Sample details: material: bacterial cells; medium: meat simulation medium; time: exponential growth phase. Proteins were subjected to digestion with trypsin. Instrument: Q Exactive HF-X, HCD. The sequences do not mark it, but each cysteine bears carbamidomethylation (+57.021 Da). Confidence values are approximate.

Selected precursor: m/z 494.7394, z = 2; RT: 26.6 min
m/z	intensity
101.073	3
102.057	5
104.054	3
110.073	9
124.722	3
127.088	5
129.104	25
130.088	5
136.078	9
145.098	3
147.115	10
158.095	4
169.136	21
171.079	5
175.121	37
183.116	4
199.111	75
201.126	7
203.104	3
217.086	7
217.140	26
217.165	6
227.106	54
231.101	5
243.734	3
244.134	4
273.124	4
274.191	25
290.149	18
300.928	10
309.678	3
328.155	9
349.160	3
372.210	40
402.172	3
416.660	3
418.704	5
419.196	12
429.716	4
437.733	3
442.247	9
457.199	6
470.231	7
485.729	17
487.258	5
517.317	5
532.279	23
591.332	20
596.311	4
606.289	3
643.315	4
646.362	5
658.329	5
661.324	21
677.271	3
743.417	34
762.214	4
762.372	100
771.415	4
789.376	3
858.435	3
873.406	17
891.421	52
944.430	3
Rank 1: PETEIEDR - 99%
Chemical formula: C40H65N11O18
Error: +13.5 ppm
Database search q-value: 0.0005
Protein: UTP--glucose-1-phosphate uridylyltransferase (galU, A0A1D2LPG8)
Species: Brochothrix thermosphacta
Measured neutral mass: 987.464 Da
Assigned peaks: 102.057 is immonium E; 158.095 is y1-NH3; 175.121 is y1; 199.111 is a2; 203.104 is int. ET-CO; 227.106 is b2; 231.101 is int. ET; 273.124 is y2-NH3; 290.149 is y2; 328.155 is b3; 419.196 is y3; 457.199 is b4; 485.729 is prec-H2O(2+); 532.279 is y4; 643.315 is y5-H2O; 661.324 is y5; 762.372 is y6; 873.406 is y7-H2O; 891.421 is y7